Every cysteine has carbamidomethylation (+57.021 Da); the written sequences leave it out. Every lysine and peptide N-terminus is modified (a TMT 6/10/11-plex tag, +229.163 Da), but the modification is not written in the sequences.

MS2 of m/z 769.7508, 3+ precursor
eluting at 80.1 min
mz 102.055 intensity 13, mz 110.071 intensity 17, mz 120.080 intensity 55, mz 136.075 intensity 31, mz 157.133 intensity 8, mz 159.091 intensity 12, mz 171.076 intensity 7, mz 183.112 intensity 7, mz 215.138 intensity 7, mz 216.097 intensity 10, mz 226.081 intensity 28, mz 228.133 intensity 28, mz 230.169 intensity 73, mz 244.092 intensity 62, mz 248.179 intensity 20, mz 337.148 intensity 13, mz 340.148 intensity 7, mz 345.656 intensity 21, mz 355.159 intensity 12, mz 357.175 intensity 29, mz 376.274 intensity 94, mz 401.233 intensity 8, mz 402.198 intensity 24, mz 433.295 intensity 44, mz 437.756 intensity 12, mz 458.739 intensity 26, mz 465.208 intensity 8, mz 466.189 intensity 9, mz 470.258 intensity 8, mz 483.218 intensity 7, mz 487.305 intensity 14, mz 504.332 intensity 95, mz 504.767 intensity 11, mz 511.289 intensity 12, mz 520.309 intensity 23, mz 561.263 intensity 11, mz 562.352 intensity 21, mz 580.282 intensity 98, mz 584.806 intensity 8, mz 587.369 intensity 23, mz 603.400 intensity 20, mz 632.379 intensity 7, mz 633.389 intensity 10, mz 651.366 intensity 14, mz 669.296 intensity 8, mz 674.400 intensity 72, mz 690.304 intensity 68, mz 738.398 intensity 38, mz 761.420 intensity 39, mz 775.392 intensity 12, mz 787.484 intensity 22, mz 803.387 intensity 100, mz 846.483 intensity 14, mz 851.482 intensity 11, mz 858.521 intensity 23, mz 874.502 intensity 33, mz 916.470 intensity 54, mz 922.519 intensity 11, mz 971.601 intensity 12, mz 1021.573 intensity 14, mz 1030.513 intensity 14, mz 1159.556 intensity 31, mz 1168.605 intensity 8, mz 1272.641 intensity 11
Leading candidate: GNCEIINELLAISM[+15.9949]QK - 99%
Theoretical neutral mass: 2306.2380 Da
Mass error: -3.2 ppm
Matched intensity: 52%
From protein: SHC SH2 domain-binding protein 1 (Shcbp1, Q9Z179)
Organism: Mus musculus
Precursor neutral mass: 2306.231 Da
Stretches of unproven order: G1-N2
Fragment annotation: 102.055 = imm E | 230.169 = cleaved tag | 357.175 = int. INE | 376.274 = y1 | 401.233 = b2 | 470.258 = int. EIIN | 487.305 = y2-NH3 | 504.332 = y2 | 561.263 = b3 | 587.369 = y3-CH4SO | 651.366 = y3 | 674.400 = y4-CH4SO | 690.304 = b4 | 738.398 = y4 | 775.392 = a5 | 787.484 = y5-CH4SO | 803.387 = b5 | 851.482 = y5 | 858.521 = y6-CH4SO | 916.470 = b6 | 922.519 = y6 | 971.601 = y7-CH4SO | 1030.513 = b7 | 1159.556 = b8 | 1272.641 = b9

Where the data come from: Derived from Mus musculus. Experimental condition: material: CD4+ T cell blasts; extract: streptavidin affinity purification; mixed: p110δ-AviTag vs control pull-down, unstimulated vs TCR-stimulated. The sample was digested using trypsin. Instrument: Q Exactive Plus (fragmentation by HCD).